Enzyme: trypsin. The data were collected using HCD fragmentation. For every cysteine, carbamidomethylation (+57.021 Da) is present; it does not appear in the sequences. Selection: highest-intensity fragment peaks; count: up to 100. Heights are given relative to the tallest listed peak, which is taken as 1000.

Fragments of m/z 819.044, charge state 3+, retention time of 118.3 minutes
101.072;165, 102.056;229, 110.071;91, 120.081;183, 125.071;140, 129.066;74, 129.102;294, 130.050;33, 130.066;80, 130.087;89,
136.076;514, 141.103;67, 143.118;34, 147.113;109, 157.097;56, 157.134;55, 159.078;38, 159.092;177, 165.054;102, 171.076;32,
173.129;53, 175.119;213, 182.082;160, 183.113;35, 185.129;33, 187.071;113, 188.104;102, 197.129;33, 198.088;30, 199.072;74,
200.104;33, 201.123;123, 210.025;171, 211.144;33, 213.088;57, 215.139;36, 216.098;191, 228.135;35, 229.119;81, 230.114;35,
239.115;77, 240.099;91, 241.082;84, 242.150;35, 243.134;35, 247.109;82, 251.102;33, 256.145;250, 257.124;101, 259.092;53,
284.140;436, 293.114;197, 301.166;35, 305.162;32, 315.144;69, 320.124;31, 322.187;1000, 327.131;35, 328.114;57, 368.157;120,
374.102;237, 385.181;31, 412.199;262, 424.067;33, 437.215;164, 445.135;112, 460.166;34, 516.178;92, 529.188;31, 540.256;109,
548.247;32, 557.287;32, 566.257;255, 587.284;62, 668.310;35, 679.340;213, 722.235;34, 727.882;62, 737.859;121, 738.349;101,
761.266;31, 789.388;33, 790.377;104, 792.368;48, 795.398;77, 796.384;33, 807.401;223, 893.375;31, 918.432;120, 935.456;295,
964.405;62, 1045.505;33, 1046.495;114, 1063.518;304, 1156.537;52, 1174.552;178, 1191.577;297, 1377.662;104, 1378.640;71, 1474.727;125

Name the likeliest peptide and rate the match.
NTEDSYSLAPWQQQQIEDFR - 0.99

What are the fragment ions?
175.119 y1
322.187 y2
437.215 y3
566.257 y4
679.340 y5
807.401 y6
935.456 y7
1063.518 y8
1191.577 y9
1377.662 y10
737.859 y11(2+)
216.098 b2
460.166 b4
305.162 y2-NH3
548.247 y4-H2O
789.388 y6-H2O
790.377 y6-NH3
918.432 y7-NH3
1045.505 y8-H2O
1046.495 y8-NH3
1174.552 y9-NH3
587.284 y9-H2O(2+)
198.088 b2-H2O
199.072 b2-NH3
327.131 b3-H2O
328.114 b3-NH3
529.188 b5-H2O
188.104 a2
157.134 internal LA-CO
173.129 internal SL-CO
183.113 internal SL-H2O
185.129 internal LA
201.123 internal SL
215.139 internal IE-CO
242.150 internal QI
243.134 internal IE
251.102 internal SY
256.145 internal PW-CO
257.124 internal QQ
284.140 internal PW
315.144 internal WQ
385.181 internal QQQ
412.199 internal PWQ
540.256 internal PWQQ
101.072 Q immonium
102.056 E immonium
120.081 F immonium
136.076 Y immonium
159.092 W immonium